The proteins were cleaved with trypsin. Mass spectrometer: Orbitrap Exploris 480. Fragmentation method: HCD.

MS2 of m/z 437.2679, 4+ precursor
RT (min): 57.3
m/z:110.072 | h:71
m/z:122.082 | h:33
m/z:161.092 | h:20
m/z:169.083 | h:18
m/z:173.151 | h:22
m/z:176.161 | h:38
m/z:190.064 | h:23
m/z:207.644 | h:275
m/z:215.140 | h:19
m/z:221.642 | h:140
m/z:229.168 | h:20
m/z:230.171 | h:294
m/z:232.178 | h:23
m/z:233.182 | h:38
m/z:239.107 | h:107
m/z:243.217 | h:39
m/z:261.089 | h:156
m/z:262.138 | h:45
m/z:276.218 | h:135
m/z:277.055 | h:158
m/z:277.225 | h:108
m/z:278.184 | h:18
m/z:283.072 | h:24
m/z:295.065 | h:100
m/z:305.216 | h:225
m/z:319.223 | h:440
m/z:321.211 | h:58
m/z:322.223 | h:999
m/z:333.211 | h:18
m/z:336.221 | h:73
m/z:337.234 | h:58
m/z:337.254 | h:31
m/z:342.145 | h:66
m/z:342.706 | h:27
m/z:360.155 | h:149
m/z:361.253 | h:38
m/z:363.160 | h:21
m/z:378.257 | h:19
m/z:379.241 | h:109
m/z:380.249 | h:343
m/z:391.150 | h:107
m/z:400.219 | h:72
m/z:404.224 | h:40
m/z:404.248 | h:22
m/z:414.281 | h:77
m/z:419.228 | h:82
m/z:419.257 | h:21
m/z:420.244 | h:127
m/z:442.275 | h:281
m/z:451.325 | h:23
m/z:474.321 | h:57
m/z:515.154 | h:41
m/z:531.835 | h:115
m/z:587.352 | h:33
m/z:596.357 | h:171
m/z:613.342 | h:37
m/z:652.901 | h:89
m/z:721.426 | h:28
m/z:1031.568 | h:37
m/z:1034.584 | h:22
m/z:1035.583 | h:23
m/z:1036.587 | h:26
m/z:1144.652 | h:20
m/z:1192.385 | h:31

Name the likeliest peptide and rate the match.
- (+304.21)-HLEDIVRQK(+304.21) 98%

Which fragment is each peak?
110.07: H immonium; 221.64: b1²⁺; 278.18: b2²⁺; 305.22: intact tag; 342.71: b3²⁺; 400.22: b4²⁺; 414.28: a1; 442.28: b1; 451.33: y1; 474.32: y5²⁺; 531.84: y6²⁺; 587.35: y7-H2O²⁺; 596.36: y7²⁺; 652.90: y8²⁺

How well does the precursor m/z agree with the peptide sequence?
The theoretical m/z is 437.2684, which gives an error of -1.1 ppm.

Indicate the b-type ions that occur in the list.
b1, b2, b3 and b4.

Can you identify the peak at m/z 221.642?
m/z 221.642, ion b1²⁺, the first residue (H), charge 2+.

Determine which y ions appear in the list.
y1, y5, y6, y7 and y8.